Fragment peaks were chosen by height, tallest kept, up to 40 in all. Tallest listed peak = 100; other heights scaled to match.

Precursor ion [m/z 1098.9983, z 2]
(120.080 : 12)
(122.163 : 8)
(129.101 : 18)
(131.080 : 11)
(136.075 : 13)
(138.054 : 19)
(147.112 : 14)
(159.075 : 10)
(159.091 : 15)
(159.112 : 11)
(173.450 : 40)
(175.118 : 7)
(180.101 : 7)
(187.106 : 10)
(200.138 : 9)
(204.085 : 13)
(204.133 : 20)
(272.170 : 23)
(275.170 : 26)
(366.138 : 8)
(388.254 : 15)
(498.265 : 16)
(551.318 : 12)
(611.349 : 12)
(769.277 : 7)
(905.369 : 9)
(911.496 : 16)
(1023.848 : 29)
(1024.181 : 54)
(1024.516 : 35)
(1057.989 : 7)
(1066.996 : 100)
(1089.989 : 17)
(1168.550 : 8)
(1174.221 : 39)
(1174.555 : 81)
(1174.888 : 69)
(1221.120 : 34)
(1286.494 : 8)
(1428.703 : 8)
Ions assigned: none
Sequences that fit: not identified
Measured neutral mass: 2195.982 Da

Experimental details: Enzyme used for proteolysis: trypsin. Precursor fragmentation: HCD.